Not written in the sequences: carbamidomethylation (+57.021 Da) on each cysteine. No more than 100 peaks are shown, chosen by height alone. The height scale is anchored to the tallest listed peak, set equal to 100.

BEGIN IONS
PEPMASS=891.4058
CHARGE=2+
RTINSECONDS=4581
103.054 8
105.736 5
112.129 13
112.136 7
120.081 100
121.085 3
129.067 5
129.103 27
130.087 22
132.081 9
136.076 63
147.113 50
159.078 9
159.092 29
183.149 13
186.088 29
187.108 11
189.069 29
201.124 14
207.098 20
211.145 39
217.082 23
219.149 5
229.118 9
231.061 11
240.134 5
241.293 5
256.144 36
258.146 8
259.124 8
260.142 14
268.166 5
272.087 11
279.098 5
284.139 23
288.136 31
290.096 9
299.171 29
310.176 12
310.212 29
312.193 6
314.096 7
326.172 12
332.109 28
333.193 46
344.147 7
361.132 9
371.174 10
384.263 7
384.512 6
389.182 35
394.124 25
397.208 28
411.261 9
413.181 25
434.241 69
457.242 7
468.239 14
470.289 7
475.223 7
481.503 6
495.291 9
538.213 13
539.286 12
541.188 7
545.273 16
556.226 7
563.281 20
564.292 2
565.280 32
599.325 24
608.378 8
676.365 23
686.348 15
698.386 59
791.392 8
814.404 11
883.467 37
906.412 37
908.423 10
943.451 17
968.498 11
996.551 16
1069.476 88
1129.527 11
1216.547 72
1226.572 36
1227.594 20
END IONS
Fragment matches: y1 at 147.113, y2 at 310.176, y3 at 397.208, y4 at 468.239, y5 at 539.286, y6 at 686.348, y7 at 814.404, y8 at 943.451, y9 at 1129.527, y9²⁺ at 565.280, y10 at 1226.572, b3 at 326.172, b5 at 556.226, y1-H2O at 129.103, y1-NH3 at 130.087, b5-H2O at 538.213, internal TDD-H2O at 314.096, internal TDD at 332.109, internal PWE at 413.181, F immonium at 120.081, Y immonium at 136.076, W immonium at 159.092, F immonium M+1 at 121.085
Best match: [Gln->pyro-Glu]-QLTDDPWEQFAASYK, 0.99
Modifications: cyclisation to pyroglutamate on the N-terminus
Precursor mass error: +1.5 ppm
Cleavages seen: 11 of 14
From protein: Cytidylate kinase (cmk, S6A0W4)
Measured neutral mass: 1780.797 Da
Stretches of unproven order: Q1-T3
Probably mixed in: MGVTPLVGQIASSDVFYDDLETWK, charge 3, m/z 891.11; its peaks: b2 at 189.069, b3 at 288.136, y2 at 333.193, b4 at 389.182, y3 at 434.241, y4 at 563.281, b6 at 599.325, y5 at 676.365, b7 at 698.386, y6 at 791.392, b9 at 883.467, b10 at 996.551, y8 at 1069.476, y9 at 1216.547

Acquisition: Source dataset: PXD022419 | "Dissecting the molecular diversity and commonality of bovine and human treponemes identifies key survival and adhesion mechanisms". Experimental condition: organism: Treponema pedis; material: cell pellet. Proteins were proteolysed with trypsin. Data were collected on Q Exactive.